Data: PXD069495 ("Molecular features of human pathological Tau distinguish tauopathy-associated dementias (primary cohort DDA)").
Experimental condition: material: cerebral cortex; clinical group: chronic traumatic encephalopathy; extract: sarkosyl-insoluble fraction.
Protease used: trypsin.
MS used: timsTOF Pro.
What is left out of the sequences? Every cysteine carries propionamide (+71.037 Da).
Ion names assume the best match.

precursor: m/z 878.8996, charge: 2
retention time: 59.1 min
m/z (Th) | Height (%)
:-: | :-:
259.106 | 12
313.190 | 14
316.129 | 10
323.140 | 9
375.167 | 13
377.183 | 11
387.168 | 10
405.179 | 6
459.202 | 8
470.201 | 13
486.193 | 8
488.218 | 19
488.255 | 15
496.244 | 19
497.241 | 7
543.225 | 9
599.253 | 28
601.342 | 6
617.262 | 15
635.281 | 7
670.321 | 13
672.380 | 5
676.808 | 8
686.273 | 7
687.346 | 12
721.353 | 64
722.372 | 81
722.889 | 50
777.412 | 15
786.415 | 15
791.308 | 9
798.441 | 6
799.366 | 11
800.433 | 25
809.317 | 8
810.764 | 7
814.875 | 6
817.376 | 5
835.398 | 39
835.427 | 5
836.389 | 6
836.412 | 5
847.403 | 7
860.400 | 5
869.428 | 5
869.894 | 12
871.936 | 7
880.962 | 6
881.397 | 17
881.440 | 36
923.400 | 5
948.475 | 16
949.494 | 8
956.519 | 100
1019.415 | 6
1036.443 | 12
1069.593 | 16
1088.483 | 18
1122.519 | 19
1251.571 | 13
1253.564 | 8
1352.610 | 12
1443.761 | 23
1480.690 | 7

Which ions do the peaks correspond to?
y4 (496.244) | y6 (721.353) | y7 (835.398) | y8 (948.475) | y9 (1122.519) | y10 (1251.571) | y11 (1352.610) | y11(2+) (676.808) | y13 (1480.690) | b4 (405.179) | b7 (809.317) | b9 (1036.443) | y7-H2O (817.376) | b2-H2O (259.106) | b3-H2O (316.129) | b4-H2O (387.168) | b5-H2O (488.218) | b6-H2O (617.262) | b7-H2O (791.308) | b9-NH3 (1019.415) | a4 (377.183) | precursor-H2O(2+) (869.894)

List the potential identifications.
1. EFGATECINPQDFSK (confident, 99%)

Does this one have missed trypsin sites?
The peptide contains none.

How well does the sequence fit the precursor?
Referenced to the computed m/z of 878.8960, the error is +4.1 ppm.

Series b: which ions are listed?
b4, b7 and b9.

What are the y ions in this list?
y4, y6, y7, y8, y9, y10, y11 and y13.